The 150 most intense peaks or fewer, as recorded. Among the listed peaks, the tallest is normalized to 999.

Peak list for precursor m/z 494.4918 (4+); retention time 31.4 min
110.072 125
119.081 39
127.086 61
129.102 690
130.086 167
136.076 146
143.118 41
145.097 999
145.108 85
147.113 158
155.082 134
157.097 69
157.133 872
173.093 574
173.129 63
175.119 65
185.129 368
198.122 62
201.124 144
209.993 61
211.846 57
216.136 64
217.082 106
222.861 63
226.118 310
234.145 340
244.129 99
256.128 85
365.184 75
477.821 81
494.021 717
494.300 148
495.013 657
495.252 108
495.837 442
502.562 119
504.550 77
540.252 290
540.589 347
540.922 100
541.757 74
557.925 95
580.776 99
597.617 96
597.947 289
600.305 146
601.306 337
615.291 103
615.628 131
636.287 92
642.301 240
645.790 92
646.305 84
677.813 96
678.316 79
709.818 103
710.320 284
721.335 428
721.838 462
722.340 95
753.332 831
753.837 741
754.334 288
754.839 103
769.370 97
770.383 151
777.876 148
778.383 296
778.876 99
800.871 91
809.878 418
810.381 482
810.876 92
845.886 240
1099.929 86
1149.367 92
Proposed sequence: LATALSEEM[+15.9949]KDKGGYMSK
Match confidence: 99%
Competing matches: none in contention
Chemical formula: C83H139N21O30S2
Precursor mass error: -2.9 ppm
Intensity explained: 52%
Backbone bonds with an ion: 9 of 17
Protein match: 1-acylglycerol-3-phosphate O-acyltransferase PNPLA3 (PNPLA3, Q9NST1)
Residues: 324-341
Observed mass: 1973.938 Da
Residues the ladder does not order: L1-A2, T3-A4, M9-D11, K12-Y15
Assigned peaks: y1+ 147.113; y2+ 234.145; y3+ 365.184; y7+ 770.383; y10++ 580.776; y12++ 709.818; y13++ 753.332; y13+++ 502.562; y14++ 809.878; y14+++ 540.252; y16+++ 597.617; b2+ 185.129; y1-H2O+ 129.102; y1-NH3+ 130.086; y2-H2O+ 216.136; y11-H2O++ 636.287; y13-CH4SO++ 721.335; y14-CH4SO++ 777.876; y14-H2O++ 800.871; a2+ 157.133; int ATA-H2O 226.118; int ATA 244.129; Y immonium 136.076; y14+++ M+1 540.589; y14+++ M+2 540.922; y13-CH4SO++ M+1 721.838; y13-CH4SO++ M+2 722.340; y13++ M+1 753.837; y13++ M+2 754.334; y13++ M+3 754.839; y14++ M+1 810.381

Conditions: Source species: Homo sapiens. Enzyme used for proteolysis: trypsin. Precursors were fragmented using HCD.